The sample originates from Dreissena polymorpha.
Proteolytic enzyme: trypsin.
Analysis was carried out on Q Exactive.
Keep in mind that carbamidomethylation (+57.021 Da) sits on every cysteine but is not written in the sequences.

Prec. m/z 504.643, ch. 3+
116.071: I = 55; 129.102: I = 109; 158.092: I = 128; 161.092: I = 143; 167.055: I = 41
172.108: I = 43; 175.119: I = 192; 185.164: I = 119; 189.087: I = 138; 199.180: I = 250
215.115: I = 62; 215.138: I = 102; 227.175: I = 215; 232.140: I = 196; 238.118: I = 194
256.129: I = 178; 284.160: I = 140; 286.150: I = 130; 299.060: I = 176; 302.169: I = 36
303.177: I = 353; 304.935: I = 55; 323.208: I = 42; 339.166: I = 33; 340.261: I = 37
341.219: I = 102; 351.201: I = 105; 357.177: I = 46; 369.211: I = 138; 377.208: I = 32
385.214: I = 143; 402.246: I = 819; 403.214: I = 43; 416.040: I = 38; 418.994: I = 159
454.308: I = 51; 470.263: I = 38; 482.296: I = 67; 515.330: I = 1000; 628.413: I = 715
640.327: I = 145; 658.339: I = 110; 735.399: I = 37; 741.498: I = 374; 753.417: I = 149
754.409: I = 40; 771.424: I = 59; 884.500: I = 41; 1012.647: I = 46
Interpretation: TSITPGTILILVAGR - 99%
Modified residues: none | Calculated monoisotopic mass: 1510.9083 Da | Matched intensity: 83% | Protein's organism: Dreissena polymorpha | Measured neutral mass: 1510.907 Da | Stretches of unproven order: T1-S2, G6-T7
Peak assignments:
m/z 158.092: y1-NH3
m/z 161.092: a2
m/z 175.119: y1
m/z 189.087: b2
m/z 199.180: int IL-CO
m/z 215.115: y2-NH3
m/z 215.138: int IT
m/z 227.175: int IL
m/z 232.140: y2
m/z 238.118: int TPG-H2O
m/z 256.129: int TPG
m/z 284.160: b3-H2O
m/z 286.150: y3-NH3
m/z 302.169: b3
m/z 303.177: y3
m/z 340.261: int ILI
m/z 341.219: int LVAG
m/z 357.177: int TPGT
m/z 369.211: int ITPG
m/z 402.246: y4
m/z 403.214: b4
m/z 482.296: int PGTIL
m/z 515.330: y5
m/z 628.413: y6
m/z 640.327: b7-H2O
m/z 658.339: b7
m/z 741.498: y7
m/z 753.417: b8-H2O
m/z 771.424: b8
m/z 884.500: b9
m/z 1012.647: y10